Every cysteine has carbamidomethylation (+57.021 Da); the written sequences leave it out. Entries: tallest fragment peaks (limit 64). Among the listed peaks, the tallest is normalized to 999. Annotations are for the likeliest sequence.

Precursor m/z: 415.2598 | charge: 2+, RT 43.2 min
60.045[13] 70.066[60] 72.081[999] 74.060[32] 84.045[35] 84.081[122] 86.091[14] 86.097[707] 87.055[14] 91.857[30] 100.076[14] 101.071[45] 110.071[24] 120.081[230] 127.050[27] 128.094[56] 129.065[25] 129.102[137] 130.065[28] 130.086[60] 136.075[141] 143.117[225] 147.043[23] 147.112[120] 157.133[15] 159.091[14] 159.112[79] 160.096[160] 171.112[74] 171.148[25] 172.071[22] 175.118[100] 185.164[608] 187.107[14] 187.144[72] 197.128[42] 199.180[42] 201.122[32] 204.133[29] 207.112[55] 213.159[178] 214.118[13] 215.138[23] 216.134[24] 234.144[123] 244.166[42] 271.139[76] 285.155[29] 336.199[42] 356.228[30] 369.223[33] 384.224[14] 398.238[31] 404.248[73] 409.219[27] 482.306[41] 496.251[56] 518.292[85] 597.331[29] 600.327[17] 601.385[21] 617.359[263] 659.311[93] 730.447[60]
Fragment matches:
60.045 → S immonium
72.081 → V immonium
84.081 → K-NH3 immonium
86.097 → L/I immonium
87.055 → N immonium
129.102 → y1-H2O
130.086 → y1-NH3
143.117 → int. GL-CO
147.112 → y1
171.112 → int. GL
172.071 → int. NG
185.164 → a2
201.122 → int. LS
213.159 → b2
214.118 → int. VN
216.134 → y2-H2O
234.144 → y2
271.139 → int. VNG
285.155 → int. NGL
384.224 → int. LVNG
404.248 → y4
518.292 → y5
617.359 → y6
730.447 → y7
Candidates:
  VLVNGLSK: 0.99
Formula: C37H68N10O11; Theoretical neutral mass: 828.5069 Da; Mass error: -2.2 ppm; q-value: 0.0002; Species: Saccharomyces cerevisiae; Observed mass: 828.505 Da; Residues whose order the peaks leave open: G5-L6

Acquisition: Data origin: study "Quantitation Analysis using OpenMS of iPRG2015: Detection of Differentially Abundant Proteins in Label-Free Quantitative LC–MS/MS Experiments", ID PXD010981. Sample: Saccharomyces cerevisiae. The sample: strain: S288c (ATCC 204508); material: tryptic digest of whole cells with spiked-in protein digests; spike-in mixture: sample 1. Protein cleavage by trypsin. These are HCD spectra acquired on Q Exactive.